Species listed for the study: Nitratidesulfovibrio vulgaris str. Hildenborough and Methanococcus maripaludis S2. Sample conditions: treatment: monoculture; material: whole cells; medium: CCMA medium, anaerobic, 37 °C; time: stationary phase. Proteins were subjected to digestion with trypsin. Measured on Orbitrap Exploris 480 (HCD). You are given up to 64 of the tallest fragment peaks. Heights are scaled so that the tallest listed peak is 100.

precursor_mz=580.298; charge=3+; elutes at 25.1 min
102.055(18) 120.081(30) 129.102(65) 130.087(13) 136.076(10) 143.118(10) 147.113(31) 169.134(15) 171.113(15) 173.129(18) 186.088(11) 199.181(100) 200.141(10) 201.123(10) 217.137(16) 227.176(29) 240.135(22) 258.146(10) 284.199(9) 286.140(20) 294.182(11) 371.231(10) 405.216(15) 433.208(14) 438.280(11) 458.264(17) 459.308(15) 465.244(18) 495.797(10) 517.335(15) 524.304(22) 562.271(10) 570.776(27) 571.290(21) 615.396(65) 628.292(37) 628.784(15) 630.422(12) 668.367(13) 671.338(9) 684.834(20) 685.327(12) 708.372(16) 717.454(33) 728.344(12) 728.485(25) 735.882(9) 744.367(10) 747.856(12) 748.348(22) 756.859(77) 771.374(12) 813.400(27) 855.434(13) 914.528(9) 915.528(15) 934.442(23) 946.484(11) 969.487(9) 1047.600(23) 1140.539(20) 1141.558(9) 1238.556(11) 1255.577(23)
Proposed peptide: ILGSIDGNNFKN[Deamidated]GNFK (confidence 98%)
Modifications: deamidation on N12
Elemental formula: C77H119N21O25
Calculated monoisotopic mass: 1737.8686 Da
Cleavages seen: 12 of 15
Protein: Aspartate-semialdehyde dehydrogenase (asd, Q6LXG0)
Protein positions: 215-230
Species: Methanococcus maripaludis
Measured neutral mass: 1737.872 Da
Residues whose order the peaks leave open: G7-N8, K11-N12, G13-N14
Assignments: [(199.181, "a2"), (756.859, "y14++"), (129.102, "y1-H2O"), (628.292, "y11++"), (147.113, "y1"), (120.081, "F immonium"), (227.176, "b2"), (570.776, "y10++"), (813.400, "y15++"), (1255.577, "y11"), (240.135, "internal LGS-H2O"), (748.348, "y14-NH3++"), (1140.539, "y10"), (286.140, "internal IDG"), (684.834, "y12++"), (173.129, "internal SI-CO"), (465.244, "y4"), (708.372, "y6"), (171.113, "internal LG"), (855.434, "y7"), (130.087, "y1-NH3"), (728.344, "y13++"), (747.856, "y14-H2O++"), (294.182, "y2"), (1238.556, "y11-NH3"), (258.146, "internal LGS"), (201.123, "internal SI"), (371.231, "b4"), (562.271, "y10-NH3++"), (143.118, "internal LG-CO"), (969.487, "y8"), (284.199, "b3")]